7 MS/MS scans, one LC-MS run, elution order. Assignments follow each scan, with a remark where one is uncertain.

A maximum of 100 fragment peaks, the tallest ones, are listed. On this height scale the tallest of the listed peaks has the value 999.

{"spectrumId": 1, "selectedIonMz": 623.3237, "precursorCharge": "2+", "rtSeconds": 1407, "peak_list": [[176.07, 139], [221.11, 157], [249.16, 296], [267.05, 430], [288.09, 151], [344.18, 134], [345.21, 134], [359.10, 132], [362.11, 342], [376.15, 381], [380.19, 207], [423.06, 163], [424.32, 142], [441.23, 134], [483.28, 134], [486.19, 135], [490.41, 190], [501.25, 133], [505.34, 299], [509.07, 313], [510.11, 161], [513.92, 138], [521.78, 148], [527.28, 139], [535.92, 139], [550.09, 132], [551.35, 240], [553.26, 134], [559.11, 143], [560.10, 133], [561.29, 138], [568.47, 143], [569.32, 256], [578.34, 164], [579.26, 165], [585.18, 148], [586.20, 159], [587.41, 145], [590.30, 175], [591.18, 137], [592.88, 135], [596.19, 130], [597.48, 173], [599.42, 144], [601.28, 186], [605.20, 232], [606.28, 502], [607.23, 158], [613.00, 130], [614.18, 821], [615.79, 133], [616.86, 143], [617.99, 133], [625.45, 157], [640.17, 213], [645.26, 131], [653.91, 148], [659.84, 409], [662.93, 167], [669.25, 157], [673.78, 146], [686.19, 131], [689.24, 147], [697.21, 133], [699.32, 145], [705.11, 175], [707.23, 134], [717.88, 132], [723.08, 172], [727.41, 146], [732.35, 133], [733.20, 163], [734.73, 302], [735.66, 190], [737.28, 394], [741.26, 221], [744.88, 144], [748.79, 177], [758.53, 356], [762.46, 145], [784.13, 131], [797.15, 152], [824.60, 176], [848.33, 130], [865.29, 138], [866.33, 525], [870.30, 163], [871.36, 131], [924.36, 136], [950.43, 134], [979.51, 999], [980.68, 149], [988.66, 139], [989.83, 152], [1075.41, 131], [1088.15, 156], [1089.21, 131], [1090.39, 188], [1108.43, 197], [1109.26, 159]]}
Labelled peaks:
376.15: y1
505.34: y2
606.28: y3
737.28: y4
866.33: y5
979.51: y6
1108.43: y7
267.05: b2
380.19: b3
509.07: b4
640.17: b5
741.26: b6
870.30: b7
848.33: y5-H2O
362.11: b3-H2O
614.18: p-H2O(2+)
607.23: y3+i
980.68: y6+i
1109.26: y7+i
ID: HEIEMTEK[TMT6plex]
Est. probability: 0.90
Other candidates: none
Precursor mass error: +4.4 ppm
Bonds covered: 7 of 7
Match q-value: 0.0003
Precursor neutral mass: 1244.633 Da

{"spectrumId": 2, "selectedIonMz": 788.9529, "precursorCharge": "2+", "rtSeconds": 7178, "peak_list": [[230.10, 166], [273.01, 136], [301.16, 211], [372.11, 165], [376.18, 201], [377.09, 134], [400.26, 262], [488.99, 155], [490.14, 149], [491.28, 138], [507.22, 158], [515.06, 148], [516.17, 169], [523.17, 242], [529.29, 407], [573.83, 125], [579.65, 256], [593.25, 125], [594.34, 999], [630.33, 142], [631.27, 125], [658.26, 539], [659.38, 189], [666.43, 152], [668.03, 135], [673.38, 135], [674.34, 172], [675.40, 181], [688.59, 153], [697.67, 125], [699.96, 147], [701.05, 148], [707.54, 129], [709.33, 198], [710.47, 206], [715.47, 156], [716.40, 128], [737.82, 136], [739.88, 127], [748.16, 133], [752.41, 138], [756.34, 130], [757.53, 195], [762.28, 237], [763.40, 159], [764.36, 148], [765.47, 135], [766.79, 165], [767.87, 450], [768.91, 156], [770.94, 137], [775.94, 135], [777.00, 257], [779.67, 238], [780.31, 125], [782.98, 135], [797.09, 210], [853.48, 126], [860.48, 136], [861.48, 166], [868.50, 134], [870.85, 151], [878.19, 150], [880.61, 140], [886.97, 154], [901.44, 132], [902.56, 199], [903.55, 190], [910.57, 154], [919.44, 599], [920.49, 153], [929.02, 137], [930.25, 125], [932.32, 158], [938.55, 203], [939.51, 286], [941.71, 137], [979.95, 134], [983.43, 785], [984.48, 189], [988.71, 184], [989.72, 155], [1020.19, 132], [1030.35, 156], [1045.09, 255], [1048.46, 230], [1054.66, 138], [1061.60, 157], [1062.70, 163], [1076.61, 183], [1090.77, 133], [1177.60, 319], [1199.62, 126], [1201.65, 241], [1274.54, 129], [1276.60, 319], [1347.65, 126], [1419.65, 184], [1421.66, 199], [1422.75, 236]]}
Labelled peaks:
376.18: y1
523.17: y2
594.34: y3
709.33: y4
919.44: y6
1048.46: y7
1177.60: y8
1276.60: y9
301.16: b1
400.26: b2
529.29: b3
658.26: b4
868.50: b6
983.43: b7
372.11: a2
659.38: b4+i
920.49: y6+i
984.48: b7+i
ID: [TMT6plex]-AVEEPLN[Deamidated]AFK[TMT6plex]
Est. probability: 0.99
Other candidates: none
Precursor mass error: -0.1 ppm
Bonds covered: 8 of 9
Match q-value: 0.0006
Precursor neutral mass: 1575.891 Da

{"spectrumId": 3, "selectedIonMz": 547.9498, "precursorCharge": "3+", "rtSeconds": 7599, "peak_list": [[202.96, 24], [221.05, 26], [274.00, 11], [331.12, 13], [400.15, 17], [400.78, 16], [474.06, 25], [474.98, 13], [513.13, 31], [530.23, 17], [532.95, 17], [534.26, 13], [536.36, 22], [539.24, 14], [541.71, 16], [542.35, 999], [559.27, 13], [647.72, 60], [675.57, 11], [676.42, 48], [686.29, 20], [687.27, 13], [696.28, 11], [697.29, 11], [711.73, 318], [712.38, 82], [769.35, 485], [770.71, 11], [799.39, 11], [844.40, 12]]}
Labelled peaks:
221.05: y2
686.29: b4
474.06: b6(2+)
711.73: b11(2+)
769.35: b12(2+)
202.96: y2-H2O
ID: [TMT6plex]-TPEELFHPLGADS
Est. probability: 0.99
Other candidates: none
Precursor mass error: +1.6 ppm
Bonds covered: 4 of 12
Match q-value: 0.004
Precursor neutral mass: 1640.828 Da

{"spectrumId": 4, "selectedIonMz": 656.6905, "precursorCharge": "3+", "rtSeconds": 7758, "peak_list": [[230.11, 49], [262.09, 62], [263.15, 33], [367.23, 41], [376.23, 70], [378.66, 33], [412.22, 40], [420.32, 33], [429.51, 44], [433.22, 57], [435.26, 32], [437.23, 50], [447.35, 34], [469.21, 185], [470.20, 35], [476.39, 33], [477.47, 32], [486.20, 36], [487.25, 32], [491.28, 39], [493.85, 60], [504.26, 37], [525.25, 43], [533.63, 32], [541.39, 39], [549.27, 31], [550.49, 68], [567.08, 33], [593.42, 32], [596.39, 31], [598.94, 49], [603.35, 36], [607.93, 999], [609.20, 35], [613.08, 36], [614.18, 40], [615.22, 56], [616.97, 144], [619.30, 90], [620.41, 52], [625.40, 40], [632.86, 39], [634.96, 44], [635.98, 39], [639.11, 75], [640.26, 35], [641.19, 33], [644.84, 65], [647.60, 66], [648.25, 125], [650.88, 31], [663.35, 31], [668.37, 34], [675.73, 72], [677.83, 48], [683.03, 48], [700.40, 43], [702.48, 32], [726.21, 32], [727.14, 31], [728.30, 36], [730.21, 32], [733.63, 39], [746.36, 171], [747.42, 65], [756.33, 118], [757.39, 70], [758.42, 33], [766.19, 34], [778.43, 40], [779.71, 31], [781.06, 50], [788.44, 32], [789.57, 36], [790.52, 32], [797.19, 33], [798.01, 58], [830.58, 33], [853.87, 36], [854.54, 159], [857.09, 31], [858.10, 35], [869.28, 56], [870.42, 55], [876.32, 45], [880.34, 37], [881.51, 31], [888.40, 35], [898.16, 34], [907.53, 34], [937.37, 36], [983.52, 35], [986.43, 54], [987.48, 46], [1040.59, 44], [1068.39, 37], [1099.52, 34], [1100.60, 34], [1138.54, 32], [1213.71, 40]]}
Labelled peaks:
262.09: y2
504.26: y4
619.30: y5
756.33: y6
869.28: y7
615.22: b3
728.30: b4
986.43: b6
1099.52: b7
469.21: b2-NH3
470.20: b2-NH3+i
757.39: y6+i
ID: K[TMT6plex]QELEEILHDLESR
Est. probability: 0.95
Other candidates: none
Precursor mass error: -1.5 ppm
Bonds covered: 8 of 13
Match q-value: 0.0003
Precursor neutral mass: 1967.050 Da

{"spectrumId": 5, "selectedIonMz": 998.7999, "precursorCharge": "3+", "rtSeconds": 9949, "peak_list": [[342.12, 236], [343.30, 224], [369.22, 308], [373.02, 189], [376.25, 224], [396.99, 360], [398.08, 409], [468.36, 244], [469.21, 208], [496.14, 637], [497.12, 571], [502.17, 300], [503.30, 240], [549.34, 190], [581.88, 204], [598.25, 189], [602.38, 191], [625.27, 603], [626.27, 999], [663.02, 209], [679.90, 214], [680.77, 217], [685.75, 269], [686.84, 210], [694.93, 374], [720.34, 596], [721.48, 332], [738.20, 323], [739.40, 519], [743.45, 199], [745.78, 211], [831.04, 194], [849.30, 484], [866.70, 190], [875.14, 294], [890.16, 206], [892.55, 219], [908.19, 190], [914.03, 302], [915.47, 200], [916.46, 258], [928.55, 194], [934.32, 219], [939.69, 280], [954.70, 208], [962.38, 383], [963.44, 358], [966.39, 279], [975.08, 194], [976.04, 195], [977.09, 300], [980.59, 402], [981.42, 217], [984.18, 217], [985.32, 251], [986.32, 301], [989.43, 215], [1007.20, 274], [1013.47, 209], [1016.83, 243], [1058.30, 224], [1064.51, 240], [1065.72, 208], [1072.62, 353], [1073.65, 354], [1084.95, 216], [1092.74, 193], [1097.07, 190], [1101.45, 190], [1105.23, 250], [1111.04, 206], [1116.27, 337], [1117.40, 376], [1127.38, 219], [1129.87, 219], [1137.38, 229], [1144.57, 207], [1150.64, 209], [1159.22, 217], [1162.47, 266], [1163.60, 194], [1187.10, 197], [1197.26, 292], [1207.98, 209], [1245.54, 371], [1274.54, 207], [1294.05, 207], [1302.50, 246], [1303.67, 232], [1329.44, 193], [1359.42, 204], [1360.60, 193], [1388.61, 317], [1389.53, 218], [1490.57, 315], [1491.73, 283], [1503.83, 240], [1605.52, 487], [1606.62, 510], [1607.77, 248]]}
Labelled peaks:
376.25: y1
720.34: y5
849.30: y6
962.38: y7
1162.47: y9
581.88: y9(2+)
1388.61: y11
694.93: y11(2+)
1503.83: y12
875.14: y15(2+)
939.69: y16(2+)
398.08: b2
985.32: b7
1116.27: b8
1245.54: b9
1302.50: b10
1359.42: b11
1490.57: b12
745.78: b12(2+)
1605.52: b13
916.46: b15(2+)
1137.38: b19(2+)
1144.57: y9-H2O
1274.54: y10-NH3 or a10
721.48: y5+i
1163.60: y9+i
1303.67: b10+i
1360.60: b11+i
1389.53: y11+i
1491.73: b12+i
1606.62: b13+i
ID: [TMT6plex]-APSENWAMEGGMDPESLLEGDDGK[TMT6plex] isolated at M+1
Est. probability: 0.80
Other candidates: [TMT6plex]-APSEN[Deamidated]WAMEGGMDPESLLEGDDGK[TMT6plex] [0.20]
The extra dalton could be deamidation or an isotope peak.
Precursor neutral mass: 2993.378 Da (M+1 peak)

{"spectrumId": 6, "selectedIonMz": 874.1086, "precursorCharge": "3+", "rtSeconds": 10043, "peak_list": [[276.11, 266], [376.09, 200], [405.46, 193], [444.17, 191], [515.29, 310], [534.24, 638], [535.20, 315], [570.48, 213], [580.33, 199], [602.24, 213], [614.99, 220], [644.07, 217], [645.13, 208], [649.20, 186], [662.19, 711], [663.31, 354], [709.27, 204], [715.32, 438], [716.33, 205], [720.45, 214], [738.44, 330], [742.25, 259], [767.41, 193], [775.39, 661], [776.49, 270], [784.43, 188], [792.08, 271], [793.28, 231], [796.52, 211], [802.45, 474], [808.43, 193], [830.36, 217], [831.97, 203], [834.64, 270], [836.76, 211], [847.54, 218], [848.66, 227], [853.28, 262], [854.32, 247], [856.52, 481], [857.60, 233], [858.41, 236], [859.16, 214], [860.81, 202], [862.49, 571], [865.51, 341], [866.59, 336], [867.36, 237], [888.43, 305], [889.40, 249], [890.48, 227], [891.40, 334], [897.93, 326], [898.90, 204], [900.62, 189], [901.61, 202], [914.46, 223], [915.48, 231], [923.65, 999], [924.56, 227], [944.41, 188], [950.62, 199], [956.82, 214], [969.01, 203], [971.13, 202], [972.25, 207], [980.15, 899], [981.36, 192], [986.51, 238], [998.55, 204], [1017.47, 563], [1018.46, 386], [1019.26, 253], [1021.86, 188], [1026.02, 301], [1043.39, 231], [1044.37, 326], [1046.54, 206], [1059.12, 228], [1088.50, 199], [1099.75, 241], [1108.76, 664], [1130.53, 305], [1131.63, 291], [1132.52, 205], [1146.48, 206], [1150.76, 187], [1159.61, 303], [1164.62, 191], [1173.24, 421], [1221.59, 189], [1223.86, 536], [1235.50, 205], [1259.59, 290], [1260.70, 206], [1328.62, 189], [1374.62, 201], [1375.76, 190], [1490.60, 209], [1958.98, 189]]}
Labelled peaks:
276.11: y2
534.24: y4
662.19: y5
775.39: y6
888.43: y7
1017.47: y8
444.17: b2
515.29: b3
602.24: b4
715.32: b5
1259.59: b10
1374.62: b11
738.44: b12(2+)
923.65: b15(2+)
1958.98: b16
980.15: b16(2+)
1044.37: b17(2+)
1108.76: b18(2+)
1173.24: b19(2+)
1223.86: b20(2+)
944.41: y16-H2O(2+)
784.43: b6-H2O
914.46: b15-H2O(2+)
971.13: b16-H2O(2+)
1099.75: b18-H2O(2+)
802.45: b6 or b13(2+)
663.31: y5+i
716.33: b5+i
776.49: y6+i
1260.70: b10+i
1375.76: b11+i
ID: [TMT6plex]-DVASLSSQ[Deamidated]LQDTQELLQEETR
Est. probability: 0.70
Other candidates: [TMT6plex]-DVASLSSQLQ[Deamidated]DTQELLQEETR [0.25]
Positional isomers that this scan does not fully resolve.
Precursor neutral mass: 2619.304 Da

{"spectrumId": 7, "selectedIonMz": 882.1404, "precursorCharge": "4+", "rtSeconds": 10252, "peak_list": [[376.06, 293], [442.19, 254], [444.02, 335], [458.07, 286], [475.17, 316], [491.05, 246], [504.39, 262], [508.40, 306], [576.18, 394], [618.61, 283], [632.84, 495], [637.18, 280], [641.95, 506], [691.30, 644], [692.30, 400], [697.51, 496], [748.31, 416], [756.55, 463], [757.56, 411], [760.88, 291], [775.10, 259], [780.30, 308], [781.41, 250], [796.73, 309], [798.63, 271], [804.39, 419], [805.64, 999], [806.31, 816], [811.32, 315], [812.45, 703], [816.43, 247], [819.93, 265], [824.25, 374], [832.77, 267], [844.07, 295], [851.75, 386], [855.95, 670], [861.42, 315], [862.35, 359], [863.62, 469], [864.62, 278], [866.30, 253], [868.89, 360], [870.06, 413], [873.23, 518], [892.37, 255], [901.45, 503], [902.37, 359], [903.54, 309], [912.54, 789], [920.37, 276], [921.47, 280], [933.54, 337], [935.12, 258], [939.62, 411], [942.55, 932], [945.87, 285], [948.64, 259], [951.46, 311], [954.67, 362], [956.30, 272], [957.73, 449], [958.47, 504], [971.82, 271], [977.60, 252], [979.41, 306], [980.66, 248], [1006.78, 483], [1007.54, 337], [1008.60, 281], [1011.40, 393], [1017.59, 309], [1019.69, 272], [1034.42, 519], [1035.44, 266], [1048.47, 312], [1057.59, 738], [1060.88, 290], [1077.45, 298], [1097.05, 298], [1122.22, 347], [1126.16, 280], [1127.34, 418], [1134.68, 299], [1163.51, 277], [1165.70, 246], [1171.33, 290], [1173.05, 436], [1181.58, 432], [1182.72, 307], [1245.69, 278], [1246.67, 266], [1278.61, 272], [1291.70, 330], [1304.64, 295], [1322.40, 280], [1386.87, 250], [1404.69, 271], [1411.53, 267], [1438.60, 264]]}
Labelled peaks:
475.17: y3
576.18: y4
691.30: y5
951.46: y7
806.31: y13(2+)
862.35: y14(2+)
942.55: y15(2+)
1057.59: y17(2+)
1122.22: y18(2+)
442.19: b2
1034.42: b7
1181.58: b8
1411.53: b10
901.45: b13(2+)
892.37: b13-H2O(2+)
1077.45: b16-H2O(2+)
804.39: y6 or b5
1006.78: b15(2+) or y16(2+)
1163.51: b8-H2O or y19-H2O(2+)
1278.61: b20-H2O(2+) or y10-H2O
1035.44: b7+i
1182.72: b8+i
ID: [TMT6plex]-LVSDC[Carbamidomethyl]TEFTETEC[Carbamidomethyl]LPC[Carbamidomethyl]GESEFLDTWNR isolated at M+1
Est. probability: 0.99
Other candidates: none
Bonds covered: 12 of 26
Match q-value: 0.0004
Precursor neutral mass: 3524.532 Da (M+1 peak)

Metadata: Sample organism: Homo sapiens. Cleavage enzyme: trypsin. Acquired on Orbitrap Fusion with CID. Expect fragment mass errors of up to 0.5 m/z.